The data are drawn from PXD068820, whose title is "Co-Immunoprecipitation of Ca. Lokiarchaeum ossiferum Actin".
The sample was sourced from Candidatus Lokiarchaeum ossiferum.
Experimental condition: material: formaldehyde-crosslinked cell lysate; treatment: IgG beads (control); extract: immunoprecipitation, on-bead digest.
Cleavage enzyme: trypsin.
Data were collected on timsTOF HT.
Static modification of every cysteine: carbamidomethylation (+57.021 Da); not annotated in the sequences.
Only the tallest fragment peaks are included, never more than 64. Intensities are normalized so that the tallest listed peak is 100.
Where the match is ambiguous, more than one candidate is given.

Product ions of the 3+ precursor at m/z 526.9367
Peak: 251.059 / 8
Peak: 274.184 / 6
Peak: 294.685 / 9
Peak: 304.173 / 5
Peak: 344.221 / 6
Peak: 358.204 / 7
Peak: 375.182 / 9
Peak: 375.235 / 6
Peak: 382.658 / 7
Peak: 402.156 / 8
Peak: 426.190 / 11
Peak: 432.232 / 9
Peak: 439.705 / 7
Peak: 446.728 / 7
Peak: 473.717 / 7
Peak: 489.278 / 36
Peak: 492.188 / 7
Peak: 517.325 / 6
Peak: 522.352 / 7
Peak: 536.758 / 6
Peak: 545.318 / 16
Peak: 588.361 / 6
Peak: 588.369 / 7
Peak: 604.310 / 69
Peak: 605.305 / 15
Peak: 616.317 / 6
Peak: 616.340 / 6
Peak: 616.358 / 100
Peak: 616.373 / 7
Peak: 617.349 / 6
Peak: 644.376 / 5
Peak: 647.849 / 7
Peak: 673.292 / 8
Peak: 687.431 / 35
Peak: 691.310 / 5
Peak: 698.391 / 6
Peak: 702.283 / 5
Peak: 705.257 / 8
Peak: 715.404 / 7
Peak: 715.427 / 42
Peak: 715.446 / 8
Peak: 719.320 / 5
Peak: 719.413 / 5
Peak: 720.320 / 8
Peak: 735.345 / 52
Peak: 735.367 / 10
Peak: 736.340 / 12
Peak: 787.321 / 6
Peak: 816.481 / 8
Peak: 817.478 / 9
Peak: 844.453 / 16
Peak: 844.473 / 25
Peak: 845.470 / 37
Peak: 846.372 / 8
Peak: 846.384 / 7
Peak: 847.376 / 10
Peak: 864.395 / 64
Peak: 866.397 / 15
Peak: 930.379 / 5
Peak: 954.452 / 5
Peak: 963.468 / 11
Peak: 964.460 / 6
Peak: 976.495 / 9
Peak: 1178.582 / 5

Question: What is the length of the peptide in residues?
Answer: Residues: 13.

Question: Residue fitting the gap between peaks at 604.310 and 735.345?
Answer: The difference is 131.035, which corresponds to methionine (M), residue mass 131.040.

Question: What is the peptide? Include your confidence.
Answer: FRQLAVEMDNTVR [near certain]

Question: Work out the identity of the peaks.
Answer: 616.36 is b5, 604.31 is y5, 864.40 is y7, 735.35 is y6, 715.43 is b6, 489.28 is y4, 687.43 is a6, 844.47 is b7, 545.32 is b4, 963.47 is y8, 847.38 is y7-NH3, 432.23 is b3, 846.37 is y7-H2O, 358.20 is y3-NH3, 473.72 is y8-NH3^2, 588.36 is a5, 698.39 is b6-NH3, 274.18 is y2, 536.76 is b9-H2O^2, 517.33 is a4, 375.24 is y3, 304.17 is b2

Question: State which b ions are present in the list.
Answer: b2, b3, b4, b5, b6 and b7.

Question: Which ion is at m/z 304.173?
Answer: It is b2 at m/z 304.173: the first 2 residues (FR), charge 1+.